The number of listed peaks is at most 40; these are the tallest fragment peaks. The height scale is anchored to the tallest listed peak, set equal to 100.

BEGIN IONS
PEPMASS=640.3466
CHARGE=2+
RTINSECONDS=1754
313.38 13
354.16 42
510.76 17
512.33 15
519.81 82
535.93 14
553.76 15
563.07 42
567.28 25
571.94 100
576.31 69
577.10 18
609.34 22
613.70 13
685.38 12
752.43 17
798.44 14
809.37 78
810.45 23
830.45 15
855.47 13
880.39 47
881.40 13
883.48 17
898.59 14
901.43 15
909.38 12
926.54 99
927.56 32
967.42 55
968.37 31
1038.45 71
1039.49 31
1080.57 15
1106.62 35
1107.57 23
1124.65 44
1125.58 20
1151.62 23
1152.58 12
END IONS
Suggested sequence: KLASAGGRGGAPTH
Confidence in the match: firm
Also possible: nothing close
Mods: none
Formula: C53H90N20O17
Matched intensity: 77%
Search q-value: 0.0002
Neutral mass: 1278.679 Da
Stretches of unproven order: G7-G9
Ions assigned:
| m/z | ion |
|---|---|
| 354.16 | y3 |
| 752.43 | y8 |
| 809.37 | y9 |
| 880.39 | y10 |
| 967.42 | y11 |
| 1038.45 | y12 |
| 519.81 | y12²⁺ |
| 1151.62 | y13 |
| 576.31 | y13²⁺ |
| 313.38 | b3 |
| 798.44 | b9 |
| 855.47 | b10 |
| 926.54 | b11 |
| 512.33 | b12²⁺ |
| 1124.65 | b13 |
| 563.07 | b13²⁺ |
| 510.76 | y12-H2O²⁺ |
| 567.28 | b7-H2O |
| 909.38 | b11-NH3 |
| 1106.62 | b13-H2O |
| 810.45 | y9 13C |
| 881.40 | y10 13C |
| 927.56 | b11 13C |
| 968.37 | y11 13C |
| 1039.49 | y12 13C |
| 1125.58 | b13 13C |
| 1152.58 | y13 13C |

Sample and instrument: Sampled organism(s): Schizosaccharomyces pombe OY26. Digested with Glu-C. The measurements used LTQ Orbitrap Elite as the mass spectrometer and CID for fragmentation. MS2 resolution: low (0.5 m/z tolerance).